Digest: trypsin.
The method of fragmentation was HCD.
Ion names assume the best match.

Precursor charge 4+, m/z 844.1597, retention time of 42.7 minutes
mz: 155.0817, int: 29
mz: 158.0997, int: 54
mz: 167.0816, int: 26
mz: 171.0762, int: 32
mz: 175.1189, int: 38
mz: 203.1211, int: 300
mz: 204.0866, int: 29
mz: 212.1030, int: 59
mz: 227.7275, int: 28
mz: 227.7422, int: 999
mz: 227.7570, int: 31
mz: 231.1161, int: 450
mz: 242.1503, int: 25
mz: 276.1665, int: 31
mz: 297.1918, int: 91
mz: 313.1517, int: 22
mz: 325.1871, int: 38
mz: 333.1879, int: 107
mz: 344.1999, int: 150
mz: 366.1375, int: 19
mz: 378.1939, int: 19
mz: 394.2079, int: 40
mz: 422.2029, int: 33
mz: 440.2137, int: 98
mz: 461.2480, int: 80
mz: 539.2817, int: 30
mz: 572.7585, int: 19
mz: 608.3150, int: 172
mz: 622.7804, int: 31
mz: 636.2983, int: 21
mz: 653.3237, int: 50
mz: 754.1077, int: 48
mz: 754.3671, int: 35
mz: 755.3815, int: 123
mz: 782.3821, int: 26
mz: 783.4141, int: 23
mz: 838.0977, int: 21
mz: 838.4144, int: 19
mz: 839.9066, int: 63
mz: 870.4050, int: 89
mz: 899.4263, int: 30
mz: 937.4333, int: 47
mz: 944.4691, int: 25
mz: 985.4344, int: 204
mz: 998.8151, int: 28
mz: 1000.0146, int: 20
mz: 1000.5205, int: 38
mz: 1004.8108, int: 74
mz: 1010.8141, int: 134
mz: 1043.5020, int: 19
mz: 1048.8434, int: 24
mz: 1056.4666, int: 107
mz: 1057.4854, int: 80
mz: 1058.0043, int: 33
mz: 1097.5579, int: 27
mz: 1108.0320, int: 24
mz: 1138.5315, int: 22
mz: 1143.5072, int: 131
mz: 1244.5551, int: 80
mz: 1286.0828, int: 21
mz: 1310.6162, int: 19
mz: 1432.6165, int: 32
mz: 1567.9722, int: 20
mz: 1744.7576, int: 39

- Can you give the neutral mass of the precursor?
  Applying (m/z − 1.00728) × 4 yields 3372.610 Da.

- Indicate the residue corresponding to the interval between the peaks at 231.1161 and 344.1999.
  That is a gap of 113.0838, so it matches leucine or isoleucine (L/I) (residue mass 113.0841).

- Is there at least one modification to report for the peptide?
  No, nothing to report.

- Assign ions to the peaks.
  175.1189 y1 +R, 276.1665 y2 +T, 333.1879 y3 +G, 461.2480 y4 +Q, 608.3150 y5 +F, 755.3815 y6 +F, 378.1939 y6²⁺, 870.4050 y7 +D, 985.4344 y8 +D, 1056.4666 y9 +A, 1143.5072 y10 +S, 1244.5551 y11 +T, 622.7804 y11²⁺, 1432.6165 y13 +GM, 1744.7576 y16 +PSQ, 1010.8141 y28³⁺, 231.1161 b2 +MV, 344.1999 b3 +I, 783.4141 b8, 1097.5579 b11 +VNT, 1000.0146 b19²⁺, 203.1211 a2, 839.9066 p-NH3⁴⁺, 155.0817 int(PG), 212.1030 int(PGG), 242.1503 int(LQ), 313.1517 int(PSQ), 325.1871 int(IPGG), 440.2137 int(PGGID), 539.2817 int(PGGIDV), 1000.5205 b19²⁺ 13C

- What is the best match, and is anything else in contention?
  MVIPGGIDVNTYLQKPSQGMTSADDFFQGTR (99%)

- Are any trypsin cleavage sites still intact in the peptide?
  None were missed.